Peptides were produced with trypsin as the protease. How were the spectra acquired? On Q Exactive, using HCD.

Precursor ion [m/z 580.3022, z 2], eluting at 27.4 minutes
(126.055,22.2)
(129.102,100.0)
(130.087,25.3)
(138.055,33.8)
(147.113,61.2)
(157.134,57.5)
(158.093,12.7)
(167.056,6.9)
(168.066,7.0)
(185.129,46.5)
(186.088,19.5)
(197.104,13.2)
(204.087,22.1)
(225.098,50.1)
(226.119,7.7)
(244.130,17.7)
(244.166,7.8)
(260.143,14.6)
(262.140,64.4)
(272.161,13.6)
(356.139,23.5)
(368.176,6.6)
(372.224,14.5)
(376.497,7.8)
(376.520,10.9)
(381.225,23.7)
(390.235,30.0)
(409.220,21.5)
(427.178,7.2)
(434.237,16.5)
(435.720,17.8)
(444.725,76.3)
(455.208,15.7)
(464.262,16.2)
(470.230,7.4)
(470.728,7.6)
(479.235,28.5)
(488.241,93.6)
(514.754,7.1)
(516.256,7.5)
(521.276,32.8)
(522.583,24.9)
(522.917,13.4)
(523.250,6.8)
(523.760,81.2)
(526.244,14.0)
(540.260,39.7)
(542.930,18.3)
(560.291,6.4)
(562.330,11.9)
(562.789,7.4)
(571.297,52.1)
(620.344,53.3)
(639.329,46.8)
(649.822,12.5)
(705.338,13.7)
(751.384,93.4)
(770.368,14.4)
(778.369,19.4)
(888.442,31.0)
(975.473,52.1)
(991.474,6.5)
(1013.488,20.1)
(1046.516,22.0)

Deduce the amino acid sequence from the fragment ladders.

Precursor m/z 580.3022, charge 2+, neutral mass 1158.590 Da.

y series (read from the C-terminus; start 19.018, water plus a proton):
y1 147.113: +128.095 = K
y2 262.140: +115.027 = D
y3 390.235: +128.095 = K
y4 521.276: +131.041 = M
y5 620.344: +99.068 = V
y6 751.384: +131.040 = M
y7 888.442: +137.058 = H
y8 975.473: +87.031 = S
y9 1046.516: +71.043 = A
Interval from the last y ion to the full peptide (MH+): 113.08 = L/I

b ions read from the N-terminal end; the starting point is a proton (1.007):
b2 185.129: +184.122 = perhaps A + L/I (order unknown)
b3 272.161: +87.032 = S
b4 409.220: +137.059 = H
b5 540.260: +131.040 = M
b6 639.329: +99.069 = V
b7 770.368: +131.039 = M
b9 1013.488: +243.120 = perhaps D + K, or G + W, or R + S (order unknown)
The gap from the last b ion to the whole peptide (MH+, less water) is 128.10, which corresponds to K

For the matched peptide, LASHMVMKDK, the calculated mass is 1158.589 Da. Caveat: nothing in these steps tells L from I.

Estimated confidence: high, 99%
Fragment assignments: y1-H2O 129.102; y1-NH3 130.087; y1 147.113; a2 157.134; b2 185.129; SH-CO internal 197.104; SH internal 225.098; y2-H2O 244.130; a3 244.166; MK internal 260.143; y2 262.140; b3 272.161; SHM internal 356.139; HMV internal 368.176; y3-H2O 372.224; a4 381.225; y3 390.235; b4 409.220; ASHM internal 427.178; y7-H2O^2+ 435.720; y7^2+ 444.725; SHMV internal 455.208; y8-H2O^2+ 479.235; y8^2+ 488.241; y9-H2O^2+ 514.754; y4 521.276; y9^2+ 523.760; b5 540.260; parent-H2O^2+ 571.297; y5 620.344; b6 639.329; y6 751.384; b7 770.368; y7 888.442; y8 975.473; b9 1013.488; y9 1046.516